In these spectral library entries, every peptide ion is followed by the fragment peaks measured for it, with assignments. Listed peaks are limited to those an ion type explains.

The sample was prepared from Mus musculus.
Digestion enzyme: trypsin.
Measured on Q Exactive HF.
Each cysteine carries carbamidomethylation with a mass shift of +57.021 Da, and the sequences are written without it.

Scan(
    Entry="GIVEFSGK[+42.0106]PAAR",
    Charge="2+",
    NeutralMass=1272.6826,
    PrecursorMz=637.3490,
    ms2=[(120.081, 19.76, "Imm-F"), (126.091, 13.29, "Imm-K(ac)-NH3"), (143.118, 60.74, "a2"), (171.113, 41.99, "b2"), (175.120, 11.08, "y1"), (201.124, 22.27, "int. VE-CO"), (229.119, 46.22, "int. VE"), (270.179, 22.34, "b3"), (414.245, 78.66, "y4"), (584.352, 14.33, "y5"), (641.368, 54.35, "y6"), (728.404, 100.00, "y7"), (875.475, 82.13, "y8"), (1004.512, 48.71, "y9"), (1103.574, 12.74, "y10")]
)
Estimated probability: 99%

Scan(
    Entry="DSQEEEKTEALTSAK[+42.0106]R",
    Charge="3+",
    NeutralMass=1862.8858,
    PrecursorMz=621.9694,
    ms2=[(175.073, 14.99, "a2"), (175.120, 24.11, "y1"), (185.057, 6.59, "b2-H2O"), (203.067, 8.83, "b2"), (231.098, 8.59, "int. TE"), (242.152, 5.71, "int. AK[+42.0106]"), (345.229, 11.40, "y2"), (416.265, 18.10, "y3"), (503.293, 56.25, "y4"), (604.342, 100.00, "y5"), (717.428, 26.10, "y6"), (758.888, 7.62, "y13-NH3^2+"), (788.471, 33.50, "y7"), (917.510, 7.31, "y8"), (1018.549, 13.34, "y9")]
)
Estimated probability: 99%

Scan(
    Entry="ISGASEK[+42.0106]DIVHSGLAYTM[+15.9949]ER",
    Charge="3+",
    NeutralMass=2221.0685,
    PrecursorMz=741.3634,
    ms2=[(173.128, 75.44, "a2"), (175.120, 28.78, "y1"), (183.112, 26.83, "b2-H2O"), (201.123, 36.65, "b2"), (213.159, 12.72, "int. IV"), (216.099, 32.35, "int. SGA"), (240.133, 63.04, "b3-H2O"), (258.144, 22.20, "b3"), (286.140, 28.00, "int. K[+42.0106]D"), (387.189, 14.98, "int. SEK[+42.0106]"), (399.226, 26.68, "int. K[+42.0106]DI"), (488.244, 21.28, "y4-CH4SO"), (502.213, 33.13, "int. SEK[+42.0106]D"), (590.772, 31.76, "y10^2+"), (715.310, 22.56, "y5"), (786.348, 31.71, "y6"), (807.415, 17.50, "y14-CH4SO^2+"), (830.412, 17.60, "y14-H2O^2+"), (839.418, 30.59, "y14^2+"), (895.433, 17.63, "y15-NH3^2+"), (947.467, 32.89, "y16^2+"), (956.449, 38.72, "y8"), (979.486, 100.00, "y9-CH4SO"), (1022.998, 36.13, "y19-CH4SO^2+"), (1043.481, 62.35, "y9"), (1054.996, 32.54, "y19^2+"), (1116.542, 64.40, "y10-CH4SO"), (1180.529, 59.62, "y10"), (1215.608, 34.30, "y11-CH4SO"), (1279.602, 34.62, "y11")]
)
Estimated probability: 99%

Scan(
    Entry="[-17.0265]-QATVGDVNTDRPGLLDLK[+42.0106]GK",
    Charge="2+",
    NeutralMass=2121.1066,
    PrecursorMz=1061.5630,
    ms2=[(147.113, 15.94, "y1"), (186.124, 17.40, "y2-H2O"), (187.108, 7.97, "y2-NH3"), (204.134, 88.25, "y2"), (228.135, 8.17, "int. K[+42.0106]G"), (272.124, 22.74, "int. VGD"), (284.124, 15.11, "b3"), (284.197, 13.45, "int. LK[+42.0106]"), (341.219, 5.91, "int. LK[+42.0106]G"), (355.198, 37.75, "a4"), (365.182, 25.63, "b4-H2O"), (373.172, 11.64, "int. TVGD"), (374.240, 100.00, "y3"), (383.192, 51.00, "b4"), (399.224, 8.87, "int. DLK[+42.0106]"), (440.214, 15.06, "b5"), (487.324, 84.46, "y4"), (496.277, 8.06, "int. PGLLD"), (537.231, 6.28, "b6-H2O"), (555.241, 42.96, "b6"), (569.851, 22.38, "y10^2+"), (602.350, 30.18, "y5"), (654.308, 10.19, "b7"), (715.436, 15.98, "y6"), (734.910, 12.78, "y13^2+"), (784.444, 65.77, "y14^2+"), (841.956, 6.19, "y15^2+"), (842.461, 7.49, "y15^2+ isotope"), (870.469, 23.07, "y16^2+"), (920.004, 9.55, "y17^2+"), (970.527, 7.33, "y18^2+"), (1052.556, 17.83, "p-H2O^2+"), (1053.056, 28.80, "p-NH3^2+"), (1138.698, 33.12, "y10"), (1354.768, 15.79, "y12"), (1379.690, 6.14, "a14"), (1407.685, 12.46, "b14"), (1451.795, 7.63, "y13-NH3"), (1468.812, 29.12, "y13"), (1492.781, 9.80, "a15"), (1520.773, 18.74, "b15"), (1567.874, 10.82, "y14"), (1635.798, 88.78, "b16"), (1682.917, 6.64, "y15"), (1739.935, 21.17, "y16"), (1748.891, 30.21, "b17"), (1918.998, 29.17, "b18"), (1976.020, 11.50, "b19")]
)
Estimated probability: 99%